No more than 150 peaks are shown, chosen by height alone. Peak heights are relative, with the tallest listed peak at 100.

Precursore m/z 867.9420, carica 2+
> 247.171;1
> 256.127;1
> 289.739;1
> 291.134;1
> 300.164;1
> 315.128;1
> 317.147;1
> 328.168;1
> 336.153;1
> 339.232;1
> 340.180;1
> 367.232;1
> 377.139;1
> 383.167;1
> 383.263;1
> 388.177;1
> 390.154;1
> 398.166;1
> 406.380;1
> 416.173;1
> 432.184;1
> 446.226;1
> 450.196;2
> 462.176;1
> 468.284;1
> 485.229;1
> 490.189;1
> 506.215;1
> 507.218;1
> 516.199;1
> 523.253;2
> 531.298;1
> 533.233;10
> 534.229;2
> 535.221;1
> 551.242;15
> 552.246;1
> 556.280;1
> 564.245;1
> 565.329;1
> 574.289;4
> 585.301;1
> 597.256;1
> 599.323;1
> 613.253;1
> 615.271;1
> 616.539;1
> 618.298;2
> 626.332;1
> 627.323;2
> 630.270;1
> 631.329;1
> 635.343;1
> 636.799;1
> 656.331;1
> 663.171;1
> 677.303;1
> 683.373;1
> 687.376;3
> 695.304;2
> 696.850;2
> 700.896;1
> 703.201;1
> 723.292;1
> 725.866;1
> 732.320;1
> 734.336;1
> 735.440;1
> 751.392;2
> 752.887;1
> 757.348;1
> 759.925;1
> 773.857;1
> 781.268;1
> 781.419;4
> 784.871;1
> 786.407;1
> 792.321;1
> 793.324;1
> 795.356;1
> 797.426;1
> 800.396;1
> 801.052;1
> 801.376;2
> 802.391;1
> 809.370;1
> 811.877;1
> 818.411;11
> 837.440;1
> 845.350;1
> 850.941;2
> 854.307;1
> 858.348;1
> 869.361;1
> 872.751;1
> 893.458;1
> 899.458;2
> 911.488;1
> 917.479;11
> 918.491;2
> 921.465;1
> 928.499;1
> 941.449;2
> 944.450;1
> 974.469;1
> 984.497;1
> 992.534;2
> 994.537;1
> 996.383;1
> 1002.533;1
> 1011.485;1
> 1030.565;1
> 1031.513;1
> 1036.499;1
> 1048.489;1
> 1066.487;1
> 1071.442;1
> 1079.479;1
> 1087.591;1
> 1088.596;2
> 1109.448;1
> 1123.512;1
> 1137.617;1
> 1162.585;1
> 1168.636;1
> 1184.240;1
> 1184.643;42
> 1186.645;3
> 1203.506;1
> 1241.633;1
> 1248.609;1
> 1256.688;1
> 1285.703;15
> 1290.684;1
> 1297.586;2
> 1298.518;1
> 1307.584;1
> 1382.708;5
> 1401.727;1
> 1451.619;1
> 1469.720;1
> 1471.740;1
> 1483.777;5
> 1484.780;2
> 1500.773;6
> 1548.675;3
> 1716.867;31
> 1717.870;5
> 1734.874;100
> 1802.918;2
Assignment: YATNTPGIVMLQEAAR
Assignment confidence: 90%
Mods: none
Chemical formula: C75H123N21O24S
Precursor error: -4.4 ppm
Explained intensity: 64%
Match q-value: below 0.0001
Source protein: aspartyl aminopeptidase (PDIGIT_LOCUS10886, A0A9W4UKC7)
Position in protein: 434-449
Measured neutral mass: 1733.869 Da
Ion assignments: 256.127 [internal TPG], 300.164 [y3-NH3], 317.147 [internal TNT], 336.153 [b3], 367.232 [internal PGIV], 432.184 [b4-H2O], 446.226 [y4], 450.196 [b4], 523.253 [a5], 533.233 [b5-H2O], 534.229 [b5-NH3], 551.242 [b5], 552.246 [b5 M+1], 556.280 [y5-H2O], 574.289 [y5], 687.376 [y6], 786.407 [y15++], 800.396 [b8-H2O], 801.376 [b8-NH3], 818.411 [b8], 899.458 [b9-H2O], 917.479 [b9], 1030.565 [y9], 1048.489 [b10], 1087.591 [y10], 1184.643 [y11], 1285.703 [y12], 1382.708 [y13-NH3], 1471.740 [b14-H2O], 1483.777 [y14-NH3], 1484.780 [y14-NH3 M+1], 1500.773 [y14], 1734.874 [prec]

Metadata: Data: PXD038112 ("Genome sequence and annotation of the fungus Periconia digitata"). The sample is from Periconia digitata. Sample conditions: strain: Y3 (CNCM I-4278); material: mycelium. The protein sample was treated with trypsin for digestion. Spectrometer: timsTOF Pro.